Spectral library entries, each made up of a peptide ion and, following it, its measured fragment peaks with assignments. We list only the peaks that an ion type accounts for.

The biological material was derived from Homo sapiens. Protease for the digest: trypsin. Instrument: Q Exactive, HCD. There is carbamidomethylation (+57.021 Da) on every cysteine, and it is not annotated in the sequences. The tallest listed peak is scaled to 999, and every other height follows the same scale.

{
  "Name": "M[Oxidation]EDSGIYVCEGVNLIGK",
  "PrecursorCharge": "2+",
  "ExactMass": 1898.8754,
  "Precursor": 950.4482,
  "mass_to_charge": [136.076, 147.113, 204.134, 228.136, 249.090, 277.084, 290.081, 317.217, 328.112, 347.100, 392.112, 446.171, 518.153, 536.163, 544.344, 700.433, 989.507, 1088.569, 1251.642],
  "y": [284, 145, 818, 188, 298, 578, 174, 219, 126, 175, 440, 164, 197, 225, 709, 225, 520, 527, 999],
  "assignment": ["Imm-Y", "y1", "y2", "int NL", "a2", "b2", "int CE", "y3", "b3-CH4SO", "int CEG", "b3", "int VCEG", "b5-H2O", "b5", "y5", "y7", "y9", "y10", "y11"]
}
How sure: 0.99

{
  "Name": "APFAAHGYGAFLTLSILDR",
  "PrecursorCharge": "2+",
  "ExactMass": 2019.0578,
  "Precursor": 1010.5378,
  "mass_to_charge": [169.097, 175.119, 266.125, 298.154, 316.165, 342.203, 387.202, 458.239, 530.307, 567.305, 595.295, 652.323, 781.919, 817.475, 930.551, 1205.692, 1368.756, 1425.773, 1486.727, 1504.784, 1562.819, 1633.854, 1704.934],
  "y": [373, 913, 100, 225, 461, 253, 409, 144, 239, 143, 105, 90, 146, 144, 93, 373, 336, 999, 85, 91, 536, 268, 100],
  "assignment": ["b2", "y1", "int AHG", "b3-H2O", "b3", "int ILD", "b4", "b5", "y9-H2O++", "a6", "b6", "b7", "y14++", "y7", "y8", "y11", "y12", "y13", "b15-H2O", "b15", "y14", "y15", "y16"]
}
How sure: 0.99